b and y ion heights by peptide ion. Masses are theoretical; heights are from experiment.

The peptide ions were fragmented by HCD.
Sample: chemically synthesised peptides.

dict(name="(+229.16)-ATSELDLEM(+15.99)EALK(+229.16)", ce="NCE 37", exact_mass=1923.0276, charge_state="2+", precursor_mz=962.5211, mass_to_charge=np.array([301.207,376.276,402.255,489.287,489.360,560.397,618.330,689.440,731.414,836.475,846.441,959.525,1078.602,1088.567,1364.645,1435.682,1548.766]), rel_int=np.array([407,703,204,148,314,351,537,166,240,37,999,296,37,351,19,37,19]), label=["b1","y1","b2","b3","y2","y3","b4","y4","b5","y5","b6","b7","y7","b8","b10","b11","b12"])

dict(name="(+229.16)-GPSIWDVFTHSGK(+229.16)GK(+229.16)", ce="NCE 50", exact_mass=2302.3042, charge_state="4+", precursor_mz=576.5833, mass_to_charge=np.array([287.192,357.894,376.276,384.244,395.781,424.292,433.297,467.808,471.276,536.337,584.361,586.861,660.395,770.440,790.555,847.577,885.467,934.609,984.535]), rel_int=np.array([380,20,190,70,20,130,250,410,999,110,689,70,20,80,20,60,849,100,50]), label=["b1","y6^3","y1","b2","y3^2","y4^2","y2","y5^2","b3","y6^2","b4","y7^2","y8^2","b5","y3","y4","b6","y5","b7"])

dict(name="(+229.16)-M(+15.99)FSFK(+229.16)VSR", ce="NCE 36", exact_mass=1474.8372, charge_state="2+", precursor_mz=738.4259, mass_to_charge=np.array([175.119,262.151,359.742,361.219,377.206,433.276,476.793,524.274,550.327,558.320,607.854,611.306,651.370,718.477,865.546,952.578,1099.646,1115.632,1214.701,1301.733]), rel_int=np.array([779,160,30,140,250,140,100,40,260,50,40,30,70,140,290,380,999,30,50,110]), label=["y1","y2","y4^2","y3","b1","y5^2","y6^2","b2","y7^2","b5^2","b6^2","b3","b7^2","y4","y5","y6","y7","b5","b6","b7"])

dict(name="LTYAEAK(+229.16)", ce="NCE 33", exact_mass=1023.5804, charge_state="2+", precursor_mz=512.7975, mass_to_charge=np.array([215.139,324.200,376.276,378.202,405.732,447.313,449.239,576.355,647.393,810.456,911.504]), rel_int=np.array([260,20,500,60,60,979,50,999,829,360,40]), label=["b2","y4^2","y1","b3","y5^2","y2","b4","y3","y4","y5","y6"])

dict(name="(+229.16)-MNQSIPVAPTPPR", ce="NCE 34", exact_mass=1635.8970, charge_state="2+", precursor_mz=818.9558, mass_to_charge=np.array([175.119,272.172,361.211,369.224,470.272,475.254,567.325,603.312,638.362,690.344,737.430,803.428,834.483,947.567,999.549,1034.599,1070.587,1162.658,1268.687,1276.701,1365.740,1462.793]), rel_int=np.array([70,30,330,270,40,190,270,100,150,569,40,879,999,120,190,180,250,80,120,250,40,30]), label=["y1","y2","b1","y3","y4","b2","y5","b3","y6","b4","y7","b5","y8","y9","b7","y10","b8","y11","b10","y12","b11","b12"])

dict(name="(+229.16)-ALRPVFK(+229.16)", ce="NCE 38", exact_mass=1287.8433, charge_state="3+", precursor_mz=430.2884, mass_to_charge=np.array([262.176,285.700,301.207,311.710,334.226,360.236,376.276,383.760,414.291,438.287,457.295,494.829,523.344,570.393,622.413,719.465,766.514,913.582]), rel_int=np.array([30,360,360,40,20,60,539,60,380,30,40,60,999,40,200,450,10,10]), label=["y2^2","b3^2","b1","y3^2","b4^2","y4^2","y1","b5^2","b2","y5^2","b6^2","y6^2","y2","b3","y3","y4","b5","b6"])

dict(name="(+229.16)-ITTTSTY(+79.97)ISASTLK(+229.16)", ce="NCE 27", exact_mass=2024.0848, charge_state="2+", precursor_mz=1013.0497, mass_to_charge=np.array([343.254,376.276,444.302,489.360,545.350,590.407,646.397,677.440,733.429,748.477,834.477,835.509,841.926,948.593,1077.507,1190.591,1191.622,1292.670,1348.660,1379.702,1480.750,1581.797,1682.845]), rel_int=np.array([729,999,310,250,390,220,549,350,230,160,160,470,70,280,190,240,180,150,110,300,210,160,370]), label=["b1","y1","b2","y2","b3","y3","b4","y4","b5","y5","b6","y6","y13^2","y7","b7","b8","y8","y9","b10","y10","y11","y12","y13"])